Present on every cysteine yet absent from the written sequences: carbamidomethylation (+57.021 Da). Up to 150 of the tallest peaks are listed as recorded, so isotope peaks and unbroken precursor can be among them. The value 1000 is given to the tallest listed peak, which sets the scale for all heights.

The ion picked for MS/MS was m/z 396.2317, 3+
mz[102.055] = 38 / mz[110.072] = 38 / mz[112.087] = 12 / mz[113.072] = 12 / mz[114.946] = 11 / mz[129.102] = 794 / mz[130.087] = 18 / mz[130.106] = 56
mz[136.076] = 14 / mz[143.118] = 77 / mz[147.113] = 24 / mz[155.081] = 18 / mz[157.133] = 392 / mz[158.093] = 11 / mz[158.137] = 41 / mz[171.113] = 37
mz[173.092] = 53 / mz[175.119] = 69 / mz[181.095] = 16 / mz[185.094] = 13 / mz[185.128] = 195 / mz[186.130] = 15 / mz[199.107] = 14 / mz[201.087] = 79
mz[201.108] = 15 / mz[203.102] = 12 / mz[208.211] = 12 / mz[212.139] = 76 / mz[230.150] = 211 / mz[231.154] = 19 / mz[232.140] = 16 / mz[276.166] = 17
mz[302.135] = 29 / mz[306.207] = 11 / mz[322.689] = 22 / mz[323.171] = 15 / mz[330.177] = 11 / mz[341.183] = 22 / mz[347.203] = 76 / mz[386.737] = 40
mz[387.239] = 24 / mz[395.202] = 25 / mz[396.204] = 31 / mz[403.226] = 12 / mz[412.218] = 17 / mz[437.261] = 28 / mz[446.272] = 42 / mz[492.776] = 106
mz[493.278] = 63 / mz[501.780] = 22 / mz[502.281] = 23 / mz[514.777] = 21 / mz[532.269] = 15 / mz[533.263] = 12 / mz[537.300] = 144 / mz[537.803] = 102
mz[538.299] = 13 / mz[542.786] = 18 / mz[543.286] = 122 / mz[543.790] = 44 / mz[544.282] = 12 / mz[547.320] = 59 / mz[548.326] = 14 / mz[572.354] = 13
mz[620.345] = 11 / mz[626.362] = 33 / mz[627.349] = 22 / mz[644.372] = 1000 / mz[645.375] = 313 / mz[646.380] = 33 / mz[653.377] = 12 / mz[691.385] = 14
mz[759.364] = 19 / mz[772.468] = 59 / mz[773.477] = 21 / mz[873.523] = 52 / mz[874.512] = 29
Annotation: y1 +R (175.12) | y2 +T (276.17) | y3 +A (347.20) | y4 +V (446.27) | y5 +T (547.32) | y6 +P (644.37) | y6^2+ (322.69) | y7 +K (772.47) | y7^2+ (386.74) | y8^2+ +T (437.26) | y9^2+ +E (501.78) | y10^2+ +A (537.30) | b2 +LA (185.13) | y1-NH3 (158.09) | y3-NH3 (330.18) | y6-H2O (626.36) | y6-NH3 (627.35) | y9-H2O^2+ (492.78) | a2 (157.13) | int VA-CO (143.12) | int AT-H2O (155.08) | int VA (171.11) | int AT (173.09) | int PT-H2O (181.10) | int PT (199.11) | int AE (201.09) | int TK-H2O (212.14) | int TK (230.15) | int AET (302.14) | E immonium (102.06) | R-NH3 immonium (112.09) | a2 13C (158.14) | b2 13C (186.13) | int TK 13C (231.15) | y7^2+ 13C (387.24) | y9-H2O^2+ 13C (493.28) | y9^2+ 13C (502.28) | y10^2+ 13C (537.80) | y5 13C (548.33) | y6 13C (645.38) | y6 13C2 (646.38) | y7 13C (773.48)
Putative peptide: LAETKPTVATR
Posterior probability: 0.99
Bonds covered: 10 of 10
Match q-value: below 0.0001
Residues whose order the peaks leave open: none

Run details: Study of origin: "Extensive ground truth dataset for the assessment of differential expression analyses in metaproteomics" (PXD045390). The digest was prepared with trypsin. Acquired on Orbitrap Exploris 480 with HCD.